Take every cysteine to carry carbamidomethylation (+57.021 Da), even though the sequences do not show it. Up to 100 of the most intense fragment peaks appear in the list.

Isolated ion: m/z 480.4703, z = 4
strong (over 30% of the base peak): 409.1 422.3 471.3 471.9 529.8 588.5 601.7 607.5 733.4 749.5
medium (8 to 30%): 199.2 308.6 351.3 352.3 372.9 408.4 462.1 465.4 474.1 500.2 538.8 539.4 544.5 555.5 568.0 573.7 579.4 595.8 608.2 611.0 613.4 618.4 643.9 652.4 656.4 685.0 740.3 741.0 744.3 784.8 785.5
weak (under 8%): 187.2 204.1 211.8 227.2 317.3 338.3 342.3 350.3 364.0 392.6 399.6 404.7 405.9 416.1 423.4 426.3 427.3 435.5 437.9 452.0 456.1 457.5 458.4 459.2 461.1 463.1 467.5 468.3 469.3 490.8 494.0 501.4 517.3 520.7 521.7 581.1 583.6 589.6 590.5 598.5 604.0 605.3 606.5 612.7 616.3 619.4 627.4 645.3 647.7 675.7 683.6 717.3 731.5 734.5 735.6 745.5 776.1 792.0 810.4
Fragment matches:
204.1	y2 +GK
351.3	y3 +F
422.3	y4 +A
810.4	y8
538.8	y10++ +EH
588.5	y11++ +V
652.4	y12++ +Q
573.7	y15+++ +HYD
607.5	y16+++ +T
338.3	b3 +VTH
616.3	b5 +YD
308.6	b5++
744.3	b6 +Q
372.9	b6++
555.5	b9++ +VEH
656.4	b11++ +SD
685.0	b12++ +G
749.5	b13++ +E
500.2	b13+++
784.8	b14++ +A
423.4	y4 iso1
745.5	b6 iso1
Possible identities:
  VTHYDQVEHSDGEAFGK	very strong
Modifications: none
Intensity explained: 36%
Bonds covered: 12 of 16
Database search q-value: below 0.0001
Taxon: Staphylococcus aureus
Measured neutral mass: 1917.852 Da
Residues the ladder does not order: Y4-D5, E8-H9, S10-D11, G16-K17

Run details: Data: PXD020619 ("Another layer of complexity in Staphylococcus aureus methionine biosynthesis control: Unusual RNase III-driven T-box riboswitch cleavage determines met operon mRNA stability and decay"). Species: Staphylococcus aureus subsp. aureus str. Newman. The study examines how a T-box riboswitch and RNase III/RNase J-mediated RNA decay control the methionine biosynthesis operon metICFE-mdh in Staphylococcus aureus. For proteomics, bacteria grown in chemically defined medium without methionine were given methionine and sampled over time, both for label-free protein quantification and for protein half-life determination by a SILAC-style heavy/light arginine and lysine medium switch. Conditions of this sample: strain: Newman; material: cells; medium: chemically defined medium without methionine; treatment: methionine addition after methionine deprivation; dose: 10 mM methionine; time: 240 min after methionine addition; method: Orbitrap Elite, label-free. The digesting enzyme was trypsin. Tandem mass spectra were obtained by CID. Fragment tolerance: 0.5 m/z.